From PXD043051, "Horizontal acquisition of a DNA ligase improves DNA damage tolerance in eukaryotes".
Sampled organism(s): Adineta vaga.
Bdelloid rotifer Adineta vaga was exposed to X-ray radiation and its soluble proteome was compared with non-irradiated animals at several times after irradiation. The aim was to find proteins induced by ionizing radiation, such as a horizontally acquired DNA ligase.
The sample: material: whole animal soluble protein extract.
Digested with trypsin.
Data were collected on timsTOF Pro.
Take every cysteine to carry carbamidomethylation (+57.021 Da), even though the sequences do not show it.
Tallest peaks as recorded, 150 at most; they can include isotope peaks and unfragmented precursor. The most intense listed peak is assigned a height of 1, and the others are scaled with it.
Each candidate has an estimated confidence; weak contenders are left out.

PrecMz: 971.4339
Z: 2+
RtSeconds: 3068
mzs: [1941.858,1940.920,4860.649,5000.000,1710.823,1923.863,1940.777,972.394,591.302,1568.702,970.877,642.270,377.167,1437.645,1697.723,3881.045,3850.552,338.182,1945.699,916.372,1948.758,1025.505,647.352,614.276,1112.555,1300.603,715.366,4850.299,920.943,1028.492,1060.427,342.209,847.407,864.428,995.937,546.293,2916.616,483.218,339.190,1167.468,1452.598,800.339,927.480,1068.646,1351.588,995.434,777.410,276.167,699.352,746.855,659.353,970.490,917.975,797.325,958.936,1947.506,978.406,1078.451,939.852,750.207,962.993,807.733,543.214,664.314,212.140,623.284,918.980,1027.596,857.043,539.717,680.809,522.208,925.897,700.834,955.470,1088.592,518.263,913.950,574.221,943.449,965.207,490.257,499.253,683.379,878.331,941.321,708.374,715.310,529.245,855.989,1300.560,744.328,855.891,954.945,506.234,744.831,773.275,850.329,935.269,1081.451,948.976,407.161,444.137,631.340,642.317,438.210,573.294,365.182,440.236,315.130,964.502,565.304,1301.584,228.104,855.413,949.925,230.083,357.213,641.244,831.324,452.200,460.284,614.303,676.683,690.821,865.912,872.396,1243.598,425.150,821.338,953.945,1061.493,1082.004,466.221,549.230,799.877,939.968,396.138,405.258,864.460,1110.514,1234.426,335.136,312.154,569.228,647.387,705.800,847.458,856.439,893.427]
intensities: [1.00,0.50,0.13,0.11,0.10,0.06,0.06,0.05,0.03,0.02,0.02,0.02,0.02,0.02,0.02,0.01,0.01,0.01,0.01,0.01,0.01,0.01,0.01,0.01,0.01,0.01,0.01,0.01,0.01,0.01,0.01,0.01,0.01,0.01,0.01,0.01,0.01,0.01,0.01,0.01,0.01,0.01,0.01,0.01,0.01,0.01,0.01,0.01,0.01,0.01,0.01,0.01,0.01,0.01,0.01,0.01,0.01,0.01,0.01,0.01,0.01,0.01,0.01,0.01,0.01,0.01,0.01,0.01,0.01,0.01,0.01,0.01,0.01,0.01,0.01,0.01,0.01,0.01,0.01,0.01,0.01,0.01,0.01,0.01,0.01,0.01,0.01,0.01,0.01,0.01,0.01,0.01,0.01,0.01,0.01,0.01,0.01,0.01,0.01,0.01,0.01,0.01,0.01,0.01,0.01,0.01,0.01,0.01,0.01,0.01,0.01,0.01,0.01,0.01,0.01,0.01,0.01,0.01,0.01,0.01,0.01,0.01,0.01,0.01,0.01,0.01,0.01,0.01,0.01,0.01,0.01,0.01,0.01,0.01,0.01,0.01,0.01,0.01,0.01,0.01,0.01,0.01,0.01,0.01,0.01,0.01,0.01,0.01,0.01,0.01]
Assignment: LMEMHGESYSSVTVDEK
Confidence: highly likely, 90%
Modified residues: none; Formula: C81H128N20O31S2; Share of listed intensity explained: 42%; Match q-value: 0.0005
Peak assignments: 490.257 y4, 539.717 b9++, 573.294 y5-H2O, 574.221 b10-H2O++, 591.302 y5, 614.276 a5, 642.270 b5, 847.407 y8-NH3, 864.428 y8, 1060.427 b9-H2O, 1300.603 y12, 1437.645 y13, 1452.598 b13, 1568.702 y14, 1697.723 y15, 1941.858 prec